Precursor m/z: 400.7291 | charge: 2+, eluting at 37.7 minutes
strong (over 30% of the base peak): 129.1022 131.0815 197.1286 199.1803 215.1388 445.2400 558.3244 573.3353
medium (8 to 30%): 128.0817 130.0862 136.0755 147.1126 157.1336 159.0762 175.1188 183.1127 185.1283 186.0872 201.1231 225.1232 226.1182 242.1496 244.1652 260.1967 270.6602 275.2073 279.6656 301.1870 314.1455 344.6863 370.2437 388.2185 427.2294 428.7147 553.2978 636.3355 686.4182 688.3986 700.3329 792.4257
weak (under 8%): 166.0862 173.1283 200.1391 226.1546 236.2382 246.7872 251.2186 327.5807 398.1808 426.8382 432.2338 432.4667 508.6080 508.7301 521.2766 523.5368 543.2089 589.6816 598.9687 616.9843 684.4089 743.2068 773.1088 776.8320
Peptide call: ELLGSGPK
Estimated confidence: secure, 99%
Monoisotopic mass: 799.4440 Da; Share of listed intensity explained: 38%; Bonds covered: 6 of 7; Organism: Chlamydomonas reinhardtii
Assignments: y1 = 147.1126 | y2 = 244.1652 | y3 = 301.1870 | y4 = 388.2185 | y5 = 445.2400 | y6 = 558.3244 | y6++ = 279.6656 | y1-H2O = 129.1022 | y1-NH3 = 130.0862 | y2-H2O = 226.1546 | y5-H2O = 427.2294 | y6-H2O++ = 270.6602 | b2-H2O = 225.1232 | b7-H2O = 636.3355 | a2 = 215.1388

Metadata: Taxon: Chlamydomonas reinhardtii. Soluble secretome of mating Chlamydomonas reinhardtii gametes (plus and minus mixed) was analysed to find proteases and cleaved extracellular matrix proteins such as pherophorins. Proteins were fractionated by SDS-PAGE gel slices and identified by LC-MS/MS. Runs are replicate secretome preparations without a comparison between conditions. Cleaved with trypsin. Measurements were performed with Orbitrap Fusion as the instrument.